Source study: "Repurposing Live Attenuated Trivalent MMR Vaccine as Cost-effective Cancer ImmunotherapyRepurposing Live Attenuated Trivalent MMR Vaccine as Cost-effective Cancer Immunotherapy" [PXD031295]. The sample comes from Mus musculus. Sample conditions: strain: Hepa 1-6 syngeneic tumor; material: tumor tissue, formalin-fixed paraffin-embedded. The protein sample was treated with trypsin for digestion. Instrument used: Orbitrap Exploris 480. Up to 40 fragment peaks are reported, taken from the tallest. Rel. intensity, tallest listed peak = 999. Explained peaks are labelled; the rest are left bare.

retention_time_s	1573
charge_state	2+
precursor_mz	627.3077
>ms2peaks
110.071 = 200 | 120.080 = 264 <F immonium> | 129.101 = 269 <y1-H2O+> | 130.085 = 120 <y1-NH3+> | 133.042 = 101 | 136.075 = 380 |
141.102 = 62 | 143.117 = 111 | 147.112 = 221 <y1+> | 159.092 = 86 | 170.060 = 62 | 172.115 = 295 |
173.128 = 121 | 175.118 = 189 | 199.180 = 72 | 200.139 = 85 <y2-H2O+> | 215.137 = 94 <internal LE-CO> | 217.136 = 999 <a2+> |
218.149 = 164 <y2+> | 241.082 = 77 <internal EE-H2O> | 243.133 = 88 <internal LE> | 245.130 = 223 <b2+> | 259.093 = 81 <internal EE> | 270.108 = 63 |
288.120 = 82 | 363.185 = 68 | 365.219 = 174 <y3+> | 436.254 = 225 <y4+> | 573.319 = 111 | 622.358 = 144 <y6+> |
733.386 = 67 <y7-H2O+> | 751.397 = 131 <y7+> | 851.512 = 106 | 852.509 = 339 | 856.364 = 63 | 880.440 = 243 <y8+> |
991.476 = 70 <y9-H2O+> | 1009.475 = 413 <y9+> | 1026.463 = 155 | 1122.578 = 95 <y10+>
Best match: MLEEESVAFAK 99%
Modifications: none
Bonds covered: 9 of 10
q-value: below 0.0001
Precursor neutral mass: 1252.601 Da
Order not shown by the fragments: S6-V7